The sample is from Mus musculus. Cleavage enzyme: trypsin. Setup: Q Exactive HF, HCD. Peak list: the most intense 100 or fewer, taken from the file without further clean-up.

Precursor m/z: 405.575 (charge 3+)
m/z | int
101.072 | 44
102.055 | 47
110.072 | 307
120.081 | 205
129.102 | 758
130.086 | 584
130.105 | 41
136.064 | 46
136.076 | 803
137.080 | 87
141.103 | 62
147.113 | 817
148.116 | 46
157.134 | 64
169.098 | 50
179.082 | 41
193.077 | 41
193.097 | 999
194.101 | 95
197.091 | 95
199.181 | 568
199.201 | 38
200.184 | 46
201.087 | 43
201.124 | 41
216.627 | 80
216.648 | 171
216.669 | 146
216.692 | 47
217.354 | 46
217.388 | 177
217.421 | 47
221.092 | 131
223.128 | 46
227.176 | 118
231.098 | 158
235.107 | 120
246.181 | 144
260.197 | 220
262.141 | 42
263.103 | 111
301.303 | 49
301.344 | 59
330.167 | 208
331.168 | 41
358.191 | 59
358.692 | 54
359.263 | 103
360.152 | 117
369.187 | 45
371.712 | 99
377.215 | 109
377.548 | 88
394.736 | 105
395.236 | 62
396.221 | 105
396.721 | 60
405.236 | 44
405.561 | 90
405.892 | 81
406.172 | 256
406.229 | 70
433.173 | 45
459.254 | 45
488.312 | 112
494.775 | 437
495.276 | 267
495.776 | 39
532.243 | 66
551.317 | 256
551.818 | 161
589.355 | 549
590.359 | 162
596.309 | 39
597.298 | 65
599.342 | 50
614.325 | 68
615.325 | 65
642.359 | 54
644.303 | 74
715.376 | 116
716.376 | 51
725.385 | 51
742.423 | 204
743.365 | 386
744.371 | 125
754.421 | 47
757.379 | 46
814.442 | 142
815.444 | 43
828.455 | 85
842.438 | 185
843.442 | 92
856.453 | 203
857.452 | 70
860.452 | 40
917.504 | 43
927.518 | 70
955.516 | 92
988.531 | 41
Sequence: LLAEARESVVK [99%]
Modified residues: none; Elemental formula: C53H95N15O17; Calculated monoisotopic mass: 1213.7030 Da; Source protein: Transcription elongation factor SPT6 (Supt6h, Q62383); Protein positions: 733-743; Organism: Mus musculus; Neutral mass: 1213.703 Da
Labelled peaks: 102.055 immonium E; 129.102 y1-H2O; 130.086 y1-NH3; 130.105 y1-H2O M+1; 147.113 y1; 148.116 y1 M+1; 199.181 a2; 200.184 a2 M+1; 216.648 y4²⁺; 227.176 b2; 246.181 y2; 394.736 y7²⁺; 395.236 y7²⁺ M+1; 459.254 y8²⁺; 494.775 y9²⁺; 495.276 y9²⁺ M+1; 495.776 y9²⁺ M+2; 551.317 y10²⁺; 551.818 y10²⁺ M+1; 917.504 y8; 988.531 y9